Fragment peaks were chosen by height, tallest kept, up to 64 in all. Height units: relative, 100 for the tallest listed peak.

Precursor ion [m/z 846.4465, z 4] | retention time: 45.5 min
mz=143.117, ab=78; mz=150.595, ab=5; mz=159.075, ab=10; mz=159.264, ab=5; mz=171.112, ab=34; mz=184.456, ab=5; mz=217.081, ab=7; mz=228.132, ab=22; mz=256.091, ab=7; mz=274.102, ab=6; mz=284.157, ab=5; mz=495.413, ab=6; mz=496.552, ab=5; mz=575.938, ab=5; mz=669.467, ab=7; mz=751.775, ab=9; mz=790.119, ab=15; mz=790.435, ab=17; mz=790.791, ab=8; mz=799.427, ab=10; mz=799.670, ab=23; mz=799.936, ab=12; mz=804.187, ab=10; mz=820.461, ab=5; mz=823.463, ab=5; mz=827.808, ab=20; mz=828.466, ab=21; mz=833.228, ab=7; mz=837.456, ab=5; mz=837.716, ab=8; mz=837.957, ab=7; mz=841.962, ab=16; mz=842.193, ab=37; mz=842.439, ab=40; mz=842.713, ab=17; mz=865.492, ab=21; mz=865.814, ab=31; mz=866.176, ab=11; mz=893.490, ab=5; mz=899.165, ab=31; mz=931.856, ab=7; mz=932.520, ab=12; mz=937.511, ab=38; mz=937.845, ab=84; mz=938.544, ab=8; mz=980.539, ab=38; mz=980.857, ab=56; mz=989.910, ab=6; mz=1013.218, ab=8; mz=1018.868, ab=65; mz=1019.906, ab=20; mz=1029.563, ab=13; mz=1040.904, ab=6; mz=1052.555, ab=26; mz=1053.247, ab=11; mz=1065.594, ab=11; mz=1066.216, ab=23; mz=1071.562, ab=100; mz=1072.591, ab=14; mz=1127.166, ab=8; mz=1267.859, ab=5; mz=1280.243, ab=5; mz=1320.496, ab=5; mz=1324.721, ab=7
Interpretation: GLGTDEDTIIDIITHRSNVQRQQIRQTFK (strong)
Modified residues: none
Chemical formula: C144H240N46O48
Monoisotopic mass: 3381.7753 Da
Share of listed intensity explained: 60%
Taxon: Homo sapiens
Observed mass: 3381.757 Da
Order not shown by the fragments: G1-L2, I12-K29
Annotated peaks: {"y27+++": 1071.56, "y23+++ iso1": 937.85, "a2": 143.12, "y25+++": 1018.87, "prec-NH3++++ iso1": 842.44, "y24+++": 980.54, "y23+++": 937.51, "prec-NH3++++": 842.19, "b2": 171.11, "y22+++": 899.17, "y26+++": 1052.56, "b3": 228.13, "y21+++": 865.49, "y20+++": 827.81, "prec-H2O++++": 841.96, "y19+++": 790.12, "GT internal": 159.08, "y18+++": 751.78, "GTD-H2O internal": 256.09, "TD internal": 217.08, "GTD internal": 274.10}

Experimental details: The sample was sourced from Homo sapiens. The proteins were cleaved with trypsin. Fragmentation = HCD.